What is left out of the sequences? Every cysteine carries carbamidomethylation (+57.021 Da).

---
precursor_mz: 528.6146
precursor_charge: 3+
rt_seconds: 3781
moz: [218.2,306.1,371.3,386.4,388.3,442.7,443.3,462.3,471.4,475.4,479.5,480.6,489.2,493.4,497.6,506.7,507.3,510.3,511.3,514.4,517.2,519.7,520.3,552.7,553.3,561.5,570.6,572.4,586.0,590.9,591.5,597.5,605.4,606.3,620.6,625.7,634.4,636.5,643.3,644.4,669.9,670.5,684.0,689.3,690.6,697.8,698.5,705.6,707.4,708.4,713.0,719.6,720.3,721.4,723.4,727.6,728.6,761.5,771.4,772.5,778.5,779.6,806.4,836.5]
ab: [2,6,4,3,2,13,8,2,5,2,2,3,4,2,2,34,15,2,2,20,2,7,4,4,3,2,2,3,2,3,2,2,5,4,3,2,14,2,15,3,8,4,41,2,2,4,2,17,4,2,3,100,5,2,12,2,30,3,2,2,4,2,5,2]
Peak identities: y_6 at 707.4; y_7 +A at 778.5; y_8^2 +Y at 471.4; y_9^2 +A at 506.7; y_12^3 +RSA at 443.3; b_5 at 572.4; b_6 +A at 643.3; b_7 +Y at 806.4; b_10^2 +AAR at 552.7; b_11^2 +Y at 634.4; b_12^2 +V at 684.0; b_13^2 +A at 719.6; b_6 isotope at 644.4; y_6 isotope at 708.4; y_7 isotope at 779.6
ID: (carb)-VDRSAAYAARYVAK, good
Monoisotopic mass: 1582.8216 Da | Precursor error: +0.2 ppm | Intensity explained: 52% | Bonds covered: 9 of 13 | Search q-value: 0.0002 | From protein: S-adenosylmethionine synthase (metK, P54419) | Protein positions: 285-298 | Species: Bacillus subtilis | Residues the ladder does not order: V1-D2, R3-A5, A9-R10

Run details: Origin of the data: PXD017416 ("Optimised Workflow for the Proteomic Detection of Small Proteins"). Origin (species): Bacillus subtilis subsp. subtilis str. 168. Sample details: strain: 168 trp+; material: cells; extract: Lys-C digest; method: LTQ Orbitrap Elite, CID. Which fragmentation method? CID. Fragment m/z values are accurate only to about 0.5.